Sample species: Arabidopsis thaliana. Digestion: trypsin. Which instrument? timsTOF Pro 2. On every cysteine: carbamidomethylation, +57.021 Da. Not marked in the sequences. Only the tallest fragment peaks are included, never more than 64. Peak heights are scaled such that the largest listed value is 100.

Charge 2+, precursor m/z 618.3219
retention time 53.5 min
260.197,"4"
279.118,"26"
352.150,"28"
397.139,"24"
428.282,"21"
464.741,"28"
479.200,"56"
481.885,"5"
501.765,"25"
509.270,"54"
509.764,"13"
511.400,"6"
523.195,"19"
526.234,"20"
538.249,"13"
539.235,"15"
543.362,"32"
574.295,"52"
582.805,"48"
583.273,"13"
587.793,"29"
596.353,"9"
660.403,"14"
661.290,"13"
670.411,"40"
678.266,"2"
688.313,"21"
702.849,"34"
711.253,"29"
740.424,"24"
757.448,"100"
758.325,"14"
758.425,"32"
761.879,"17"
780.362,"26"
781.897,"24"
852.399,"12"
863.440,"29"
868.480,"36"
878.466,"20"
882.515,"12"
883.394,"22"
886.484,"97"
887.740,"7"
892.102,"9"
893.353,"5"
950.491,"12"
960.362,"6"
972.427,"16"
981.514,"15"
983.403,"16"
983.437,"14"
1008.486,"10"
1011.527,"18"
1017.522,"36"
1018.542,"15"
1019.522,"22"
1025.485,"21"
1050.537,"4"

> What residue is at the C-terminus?
Residue: lysine (K).

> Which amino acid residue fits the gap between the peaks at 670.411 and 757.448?
The spacing of 87.037 matches serine (S), whose residue mass is 87.032.

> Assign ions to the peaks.
  260.197 y2
  279.118 int. FM
  428.282 y4
  479.200 b4
  509.270 y9²⁺
  574.295 y10-NH3²⁺
  582.805 y10²⁺
  670.411 y6
  740.424 y7-NH3
  757.448 y7
  868.480 y8-H2O
  886.484 y8
  1017.522 y9

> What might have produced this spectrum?
AFMESELPALK
Conf.: 99%

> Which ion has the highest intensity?
Peak at m/z 757.448, assigned y7: the last 7 residues (SELPALK), charge 1+.

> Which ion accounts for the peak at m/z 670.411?
The peak at m/z 670.411 comes from y6, that is, the last 6 residues (ELPALK), charge 1+.

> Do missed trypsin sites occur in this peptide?
The peptide contains none.